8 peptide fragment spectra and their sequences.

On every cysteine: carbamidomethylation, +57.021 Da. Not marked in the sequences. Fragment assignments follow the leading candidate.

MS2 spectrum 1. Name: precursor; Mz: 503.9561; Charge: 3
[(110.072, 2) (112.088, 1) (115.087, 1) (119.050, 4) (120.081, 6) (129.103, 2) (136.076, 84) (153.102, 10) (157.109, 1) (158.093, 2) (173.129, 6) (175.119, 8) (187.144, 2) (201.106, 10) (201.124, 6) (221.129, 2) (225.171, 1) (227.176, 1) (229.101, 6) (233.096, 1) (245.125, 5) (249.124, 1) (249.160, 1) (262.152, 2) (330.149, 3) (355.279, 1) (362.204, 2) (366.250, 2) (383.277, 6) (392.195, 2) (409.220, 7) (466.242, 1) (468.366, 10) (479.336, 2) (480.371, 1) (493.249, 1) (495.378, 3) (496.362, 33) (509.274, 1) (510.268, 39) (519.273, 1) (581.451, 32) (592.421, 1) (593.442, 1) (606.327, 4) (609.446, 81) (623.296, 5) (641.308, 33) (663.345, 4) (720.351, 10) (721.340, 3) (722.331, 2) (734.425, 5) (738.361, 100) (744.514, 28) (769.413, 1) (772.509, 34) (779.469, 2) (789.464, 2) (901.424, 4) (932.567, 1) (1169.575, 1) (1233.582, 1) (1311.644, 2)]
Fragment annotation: 175.119 y1 | 262.152 y2 | 409.220 y3 | 510.268 y4 | 641.308 y5 | 738.361 y6 | 901.424 y7 | 383.277 b3 | 496.362 b4 | 609.446 b5 | 772.509 b6 | 157.109 y1-H2O | 158.093 y1-NH3 | 245.125 y2-NH3 | 392.195 y3-NH3 | 623.296 y5-H2O | 720.351 y6-H2O | 721.340 y6-NH3 | 366.250 b3-NH3 | 479.336 b4-NH3 | 592.421 b5-NH3 | 355.279 a3 | 468.366 a4 | 581.451 a5 | 744.514 a6 | 201.106 PM-CO internal | 221.129 TF-CO internal | 227.176 LL internal | 229.101 PM internal | 233.096 MT internal | 249.124 TF internal | 330.149 PMT internal | 112.088 Imm-R-NH3 | 120.081 Imm-F | 136.076 Imm-Y
Candidate sequences:
- RLLILYPMTFSR: confident, 99%

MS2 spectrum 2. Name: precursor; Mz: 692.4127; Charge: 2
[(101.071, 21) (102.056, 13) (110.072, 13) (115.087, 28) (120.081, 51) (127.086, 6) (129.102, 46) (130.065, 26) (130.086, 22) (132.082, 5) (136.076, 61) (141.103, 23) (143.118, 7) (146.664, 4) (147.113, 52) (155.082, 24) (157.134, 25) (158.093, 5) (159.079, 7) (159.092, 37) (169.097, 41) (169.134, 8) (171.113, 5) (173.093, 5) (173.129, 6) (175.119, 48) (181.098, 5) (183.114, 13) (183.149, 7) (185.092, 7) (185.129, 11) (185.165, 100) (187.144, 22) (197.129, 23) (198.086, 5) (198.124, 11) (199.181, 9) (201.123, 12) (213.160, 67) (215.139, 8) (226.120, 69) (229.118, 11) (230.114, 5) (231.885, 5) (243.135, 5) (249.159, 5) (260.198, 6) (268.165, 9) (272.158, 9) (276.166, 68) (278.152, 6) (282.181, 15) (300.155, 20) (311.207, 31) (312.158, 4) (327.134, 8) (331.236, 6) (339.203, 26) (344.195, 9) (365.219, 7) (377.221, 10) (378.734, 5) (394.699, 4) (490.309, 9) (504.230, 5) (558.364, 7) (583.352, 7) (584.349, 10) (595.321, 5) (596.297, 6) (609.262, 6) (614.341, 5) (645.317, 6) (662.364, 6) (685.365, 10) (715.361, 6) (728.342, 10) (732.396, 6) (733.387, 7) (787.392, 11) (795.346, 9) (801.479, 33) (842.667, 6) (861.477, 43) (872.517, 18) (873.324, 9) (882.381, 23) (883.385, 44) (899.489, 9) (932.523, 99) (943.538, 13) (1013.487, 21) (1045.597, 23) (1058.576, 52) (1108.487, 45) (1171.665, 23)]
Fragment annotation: 147.113 y1 | 260.198 y2 | 331.236 y3 | 558.364 y6 | 801.479 y9 | 872.517 y10 | 943.538 y11 | 1058.576 y12 | 1171.665 y13 | 213.160 b2 | 583.352 b6 | 129.102 y1-H2O | 130.086 y1-NH3 | 185.165 a2 | 230.114 AAS internal | 300.155 IDA internal
Candidate sequences:
- IVIDAASGVGAVALK: confident, 99%

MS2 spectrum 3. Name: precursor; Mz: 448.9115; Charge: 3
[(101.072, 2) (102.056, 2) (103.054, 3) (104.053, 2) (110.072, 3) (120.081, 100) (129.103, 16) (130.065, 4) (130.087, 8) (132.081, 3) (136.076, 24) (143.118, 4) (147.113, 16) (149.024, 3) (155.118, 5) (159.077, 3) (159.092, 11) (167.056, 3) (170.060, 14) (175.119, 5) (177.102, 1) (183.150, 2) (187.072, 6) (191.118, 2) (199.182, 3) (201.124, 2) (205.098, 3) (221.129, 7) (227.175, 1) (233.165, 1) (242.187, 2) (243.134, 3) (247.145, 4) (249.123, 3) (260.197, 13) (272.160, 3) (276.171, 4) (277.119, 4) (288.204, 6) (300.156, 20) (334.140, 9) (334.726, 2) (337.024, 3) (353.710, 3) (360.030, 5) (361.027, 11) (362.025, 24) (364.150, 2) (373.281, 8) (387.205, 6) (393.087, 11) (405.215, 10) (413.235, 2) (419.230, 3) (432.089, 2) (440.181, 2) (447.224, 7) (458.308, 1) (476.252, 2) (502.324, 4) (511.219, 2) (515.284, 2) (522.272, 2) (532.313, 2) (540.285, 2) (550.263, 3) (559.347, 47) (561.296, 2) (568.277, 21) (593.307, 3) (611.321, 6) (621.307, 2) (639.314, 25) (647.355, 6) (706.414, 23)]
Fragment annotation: 147.113 y1 | 260.197 y2 | 373.281 y3 | 502.324 y4 | 559.347 y5 | 706.414 y6 | 353.710 y6^2 | 276.171 b2 | 405.215 b3 | 568.277 b4 | 639.314 b5 | 129.103 y1-H2O | 130.087 y1-NH3 | 242.187 y2-H2O | 387.205 b3-H2O | 550.263 b4-H2O | 621.307 b5-H2O | 540.285 a4 | 611.321 a5 | 159.077 GE-CO internal | 177.102 FG-CO internal | 187.072 GE internal | 199.182 LL-CO internal | 205.098 FG internal | 227.175 LL internal | 243.134 EL internal | 249.123 FE-CO internal | 277.119 FE internal | 300.156 GEL internal | 334.140 FGE internal | 364.150 EYA internal | 440.181 FEY internal | 447.224 FGEL internal | 511.219 FEYA internal | 102.056 Imm-E | 120.081 Imm-F | 136.076 Imm-Y
Candidate sequences:
- KFEYAFGELLK: confident, 99%

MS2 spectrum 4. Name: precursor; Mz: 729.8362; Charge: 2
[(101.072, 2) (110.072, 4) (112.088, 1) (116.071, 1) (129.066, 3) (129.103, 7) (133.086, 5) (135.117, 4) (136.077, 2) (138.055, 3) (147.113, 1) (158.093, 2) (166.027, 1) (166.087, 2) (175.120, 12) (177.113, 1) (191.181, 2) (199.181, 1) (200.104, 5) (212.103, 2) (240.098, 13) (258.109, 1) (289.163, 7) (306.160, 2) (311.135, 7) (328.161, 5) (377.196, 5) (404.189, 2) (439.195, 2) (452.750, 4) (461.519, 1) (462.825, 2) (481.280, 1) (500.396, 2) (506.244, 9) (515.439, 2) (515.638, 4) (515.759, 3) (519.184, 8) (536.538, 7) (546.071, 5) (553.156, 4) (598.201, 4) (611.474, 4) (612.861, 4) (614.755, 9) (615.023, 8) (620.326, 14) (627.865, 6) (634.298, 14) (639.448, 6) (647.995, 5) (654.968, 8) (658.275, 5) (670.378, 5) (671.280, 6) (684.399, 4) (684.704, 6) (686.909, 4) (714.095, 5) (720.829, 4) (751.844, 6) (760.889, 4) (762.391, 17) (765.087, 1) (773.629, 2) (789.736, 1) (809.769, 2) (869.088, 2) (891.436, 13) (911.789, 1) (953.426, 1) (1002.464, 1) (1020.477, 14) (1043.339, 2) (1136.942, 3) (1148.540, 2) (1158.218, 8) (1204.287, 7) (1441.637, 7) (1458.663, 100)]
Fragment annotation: 175.120 y1 | 306.160 y2 | 377.196 y3 | 506.244 y4 | 634.298 y5 | 762.391 y6 | 891.436 y7 | 1020.477 y8 | 1148.540 y9 | 240.098 b2 | 311.135 b3 | 439.195 b4 | 953.426 b8 | 158.093 y1-NH3 | 1002.464 y8-H2O | 404.189 b7-H2O^2 | 212.103 a2 | 720.829 p-H2O^2 | 1458.663 p | 328.161 QAQ internal | 101.072 Imm-Q | 112.088 Imm-R-NH3
Candidate sequences:
- (-17.03)-QQAQEEKQEAMR: confident, 99%

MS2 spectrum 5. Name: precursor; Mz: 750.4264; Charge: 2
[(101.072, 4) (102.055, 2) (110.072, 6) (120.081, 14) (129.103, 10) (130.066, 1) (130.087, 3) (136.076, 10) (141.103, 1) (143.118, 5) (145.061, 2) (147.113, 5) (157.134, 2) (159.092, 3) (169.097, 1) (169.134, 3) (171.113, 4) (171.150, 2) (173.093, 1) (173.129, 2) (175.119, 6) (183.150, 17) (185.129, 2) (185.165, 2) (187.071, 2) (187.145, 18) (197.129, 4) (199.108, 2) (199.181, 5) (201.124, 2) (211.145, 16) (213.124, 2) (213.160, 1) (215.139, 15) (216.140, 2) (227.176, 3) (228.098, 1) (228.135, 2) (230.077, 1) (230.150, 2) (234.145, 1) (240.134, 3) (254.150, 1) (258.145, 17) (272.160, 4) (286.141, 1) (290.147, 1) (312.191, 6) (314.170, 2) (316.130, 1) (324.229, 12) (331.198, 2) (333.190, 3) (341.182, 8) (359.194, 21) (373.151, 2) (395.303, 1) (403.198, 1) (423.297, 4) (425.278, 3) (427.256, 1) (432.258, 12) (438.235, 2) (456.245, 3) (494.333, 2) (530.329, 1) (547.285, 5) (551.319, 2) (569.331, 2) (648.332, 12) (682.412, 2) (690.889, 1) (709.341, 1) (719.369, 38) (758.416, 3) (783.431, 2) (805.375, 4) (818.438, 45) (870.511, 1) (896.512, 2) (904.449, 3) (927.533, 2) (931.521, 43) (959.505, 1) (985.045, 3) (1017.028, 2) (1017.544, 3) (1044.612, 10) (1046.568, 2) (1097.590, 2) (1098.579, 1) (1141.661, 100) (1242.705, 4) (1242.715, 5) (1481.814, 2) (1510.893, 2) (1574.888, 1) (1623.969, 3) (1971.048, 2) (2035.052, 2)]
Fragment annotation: 175.119 y1 | 333.190 y3 | 432.258 y4 | 547.285 y5 | 648.332 y6 | 719.369 y7 | 818.438 y8 | 931.521 y9 | 1044.612 y10 | 1141.661 y11 | 1242.705 y12 | 145.061 b2 | 258.145 b3 | 359.194 b4 | 456.245 b5 | 569.331 b6 | 682.412 b7 | 240.134 b3-H2O | 341.182 b4-H2O | 438.235 b5-H2O | 551.319 b6-H2O | 230.150 a3 | 331.198 a4 | 143.118 GI-CO internal | 171.113 GI internal | 173.093 AT internal | 183.150 PI-CO internal | 185.165 LV-CO internal | 187.145 IT-CO internal | 197.129 IT-H2O internal | 199.108 TP internal | 199.181 IL-CO internal | 211.145 PI internal | 213.160 LV internal | 215.139 IT internal | 227.176 IL internal | 254.150 GIT-H2O internal | 272.160 GIT internal | 286.141 DVA internal | 312.191 ITP internal | 324.229 PIL internal | 423.297 PILV internal | 425.278 ITPI internal | 494.333 PILVA internal
Candidate sequences:
- SGITPILVATDVASR: confident, 99%

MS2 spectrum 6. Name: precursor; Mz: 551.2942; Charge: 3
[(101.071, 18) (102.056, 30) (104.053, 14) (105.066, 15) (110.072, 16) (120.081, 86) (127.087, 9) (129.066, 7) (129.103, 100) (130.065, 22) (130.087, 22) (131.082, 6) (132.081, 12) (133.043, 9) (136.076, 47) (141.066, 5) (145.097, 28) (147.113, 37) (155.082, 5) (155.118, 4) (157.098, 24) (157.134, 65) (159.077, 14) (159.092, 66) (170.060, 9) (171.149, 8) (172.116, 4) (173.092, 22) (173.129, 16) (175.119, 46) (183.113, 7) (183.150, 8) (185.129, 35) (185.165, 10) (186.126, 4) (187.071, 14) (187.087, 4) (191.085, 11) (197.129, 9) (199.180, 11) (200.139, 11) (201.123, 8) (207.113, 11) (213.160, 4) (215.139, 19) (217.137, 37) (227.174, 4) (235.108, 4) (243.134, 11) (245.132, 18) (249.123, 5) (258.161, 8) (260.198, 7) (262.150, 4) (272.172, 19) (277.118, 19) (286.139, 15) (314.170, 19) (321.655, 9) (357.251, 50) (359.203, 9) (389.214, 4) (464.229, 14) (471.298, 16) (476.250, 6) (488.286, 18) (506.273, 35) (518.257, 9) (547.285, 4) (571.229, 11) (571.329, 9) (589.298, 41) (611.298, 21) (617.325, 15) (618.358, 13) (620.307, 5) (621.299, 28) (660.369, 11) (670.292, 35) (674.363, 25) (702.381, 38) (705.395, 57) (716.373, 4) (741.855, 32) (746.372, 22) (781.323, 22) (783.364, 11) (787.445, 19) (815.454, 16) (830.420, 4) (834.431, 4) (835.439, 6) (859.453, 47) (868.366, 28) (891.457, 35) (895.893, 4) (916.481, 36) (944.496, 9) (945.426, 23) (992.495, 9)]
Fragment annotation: 147.113 y1 | 260.198 y2 | 357.251 y3 | 471.298 y4 | 618.358 y5 | 705.395 y6 | 834.431 y7 | 891.457 y8 | 992.495 y9 | 200.139 b2 | 476.250 b4 | 660.369 b6 | 129.103 y1-H2O | 130.087 y1-NH3 | 183.113 b2-NH3 | 571.329 b5-H2O | 102.056 Imm-E | 120.081 Imm-F
Candidate sequences:
- AKFEIATGESFNPIK: confident, 99%

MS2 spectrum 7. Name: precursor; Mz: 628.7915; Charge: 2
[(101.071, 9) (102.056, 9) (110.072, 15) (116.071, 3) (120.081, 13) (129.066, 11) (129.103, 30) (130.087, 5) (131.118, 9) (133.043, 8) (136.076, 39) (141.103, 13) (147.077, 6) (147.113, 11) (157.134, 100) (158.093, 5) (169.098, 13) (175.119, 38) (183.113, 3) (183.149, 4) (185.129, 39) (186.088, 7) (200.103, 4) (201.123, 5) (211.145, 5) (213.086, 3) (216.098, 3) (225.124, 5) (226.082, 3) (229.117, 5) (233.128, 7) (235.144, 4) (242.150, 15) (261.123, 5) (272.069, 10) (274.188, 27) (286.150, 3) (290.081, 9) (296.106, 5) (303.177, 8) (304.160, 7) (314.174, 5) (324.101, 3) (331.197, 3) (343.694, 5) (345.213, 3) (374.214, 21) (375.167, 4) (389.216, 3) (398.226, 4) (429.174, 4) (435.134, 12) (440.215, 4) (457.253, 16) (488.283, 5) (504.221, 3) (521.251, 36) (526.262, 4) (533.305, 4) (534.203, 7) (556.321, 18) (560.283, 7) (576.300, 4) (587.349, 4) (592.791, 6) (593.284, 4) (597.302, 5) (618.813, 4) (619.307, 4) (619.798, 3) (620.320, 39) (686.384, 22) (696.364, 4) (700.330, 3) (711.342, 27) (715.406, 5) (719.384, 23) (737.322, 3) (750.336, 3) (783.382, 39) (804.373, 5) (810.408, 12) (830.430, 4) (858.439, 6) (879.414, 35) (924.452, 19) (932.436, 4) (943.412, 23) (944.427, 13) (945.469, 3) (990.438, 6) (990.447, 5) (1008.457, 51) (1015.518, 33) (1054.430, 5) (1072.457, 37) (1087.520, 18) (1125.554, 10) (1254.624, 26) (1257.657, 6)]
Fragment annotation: 175.119 y1 | 303.177 y2 | 374.214 y3 | 521.251 y4 | 620.320 y5 | 783.382 y6 | 943.412 y7 | 1072.457 y8 | 185.129 b2 | 314.174 b3 | 158.093 y1-NH3 | 286.150 y2-NH3 | 457.253 y4-CH4SO | 504.221 y4-NH3 | 556.321 y5-CH4SO | 719.384 y6-CH4SO | 879.414 y7-CH4SO | 1008.457 y8-CH4SO | 157.134 a2 | 101.071 Imm-Q | 102.056 Imm-E | 133.043 Imm-C(cam) | 136.076 Imm-Y
Candidate sequences:
- AIECYVM(+15.99)AQR: confident, 99%

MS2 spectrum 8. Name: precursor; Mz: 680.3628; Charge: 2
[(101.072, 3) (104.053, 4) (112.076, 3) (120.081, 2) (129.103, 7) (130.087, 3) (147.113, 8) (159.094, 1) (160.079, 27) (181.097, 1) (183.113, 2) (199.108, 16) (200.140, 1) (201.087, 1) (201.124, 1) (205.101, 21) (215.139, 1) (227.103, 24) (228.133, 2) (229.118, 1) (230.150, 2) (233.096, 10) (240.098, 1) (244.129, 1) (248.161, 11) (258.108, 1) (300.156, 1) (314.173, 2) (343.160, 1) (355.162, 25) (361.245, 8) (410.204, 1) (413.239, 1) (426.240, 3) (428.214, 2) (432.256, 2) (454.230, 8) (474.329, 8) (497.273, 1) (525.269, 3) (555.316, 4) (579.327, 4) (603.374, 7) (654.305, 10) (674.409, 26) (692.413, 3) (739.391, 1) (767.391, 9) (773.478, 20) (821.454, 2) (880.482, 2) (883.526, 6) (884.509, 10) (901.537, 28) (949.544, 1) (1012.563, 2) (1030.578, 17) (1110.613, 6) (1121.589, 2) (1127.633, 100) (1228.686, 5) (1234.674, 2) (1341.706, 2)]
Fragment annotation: 147.113 y1 | 248.161 y2 | 361.245 y3 | 474.329 y4 | 603.374 y5 | 674.409 y6 | 773.478 y7 | 901.537 y8 | 1030.578 y9 | 1127.633 y10 | 1228.686 y11 | 233.096 b2 | 129.103 y1-H2O | 130.087 y1-NH3 | 230.150 y2-H2O | 883.526 y8-H2O | 884.509 y8-NH3 | 1012.563 y9-H2O | 1110.613 y10-NH3 | 555.316 y10-H2O^2 | 205.101 a2 | 181.097 TP-H2O internal | 199.108 TP internal | 200.140 QV-CO internal | 201.087 AE internal | 215.139 LT internal | 227.103 PE internal | 228.133 QV internal | 240.098 EQ-H2O internal | 258.108 EQ internal | 300.156 VAE internal | 314.173 AEI internal | 355.162 PEQ internal | 413.239 VAEI internal | 428.214 EQVA internal | 454.230 PEQV internal | 525.269 PEQVA internal | 101.072 Imm-Q | 104.053 Imm-M
Candidate sequences:
- MTPEQVAEILTK: confident, 99%

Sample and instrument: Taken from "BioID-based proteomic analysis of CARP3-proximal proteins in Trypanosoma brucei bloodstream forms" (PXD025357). Material from Trypanosoma brucei was analysed. The proteins underwent trypsin digestion. Source instrument: Q Exactive. Where isotope peaks gave a fragment's charge, it was converted to its singly charged m/z.